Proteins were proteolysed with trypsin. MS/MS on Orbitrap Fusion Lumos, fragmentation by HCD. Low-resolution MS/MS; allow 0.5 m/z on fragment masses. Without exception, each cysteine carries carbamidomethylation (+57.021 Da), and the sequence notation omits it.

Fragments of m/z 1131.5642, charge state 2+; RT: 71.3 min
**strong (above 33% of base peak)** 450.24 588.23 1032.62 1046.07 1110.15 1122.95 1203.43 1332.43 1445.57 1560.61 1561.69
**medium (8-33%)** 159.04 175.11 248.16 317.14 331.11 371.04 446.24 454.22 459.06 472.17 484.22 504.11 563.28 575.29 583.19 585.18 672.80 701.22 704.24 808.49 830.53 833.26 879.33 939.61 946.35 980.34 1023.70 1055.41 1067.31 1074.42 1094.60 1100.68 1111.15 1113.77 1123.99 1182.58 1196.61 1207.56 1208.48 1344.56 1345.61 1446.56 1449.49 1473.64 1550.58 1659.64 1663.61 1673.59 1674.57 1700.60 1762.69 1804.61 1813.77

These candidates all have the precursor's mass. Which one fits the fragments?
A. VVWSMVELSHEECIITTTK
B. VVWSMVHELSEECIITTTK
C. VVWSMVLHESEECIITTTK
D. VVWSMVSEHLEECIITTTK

The answer is VVWSMVSEHLEECIITTTK, option D.

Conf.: near certain
Explained peaks:
ion	m/z
y2 +TK	248.16
y4 +TT	450.24
y5 +I	563.28
y9	1094.60
y10 +L	1207.56
y11 +H	1344.56
y11 2+	672.80
y12 +E	1473.64
y13 +S	1560.61
y14 +V	1659.64
y14 2+	830.53
y16 2+ +SM	939.61
y17 2+ +W	1032.62
b4	472.17
b9	1055.41
y3-H2O	331.11
b4-H2O	454.22
b5-H2O	585.18
a5	575.29
precursor-H2O 2+	1122.95
imm. W	159.04
y10 isotope	1208.48
y11 isotope	1345.61
y13 isotope	1561.69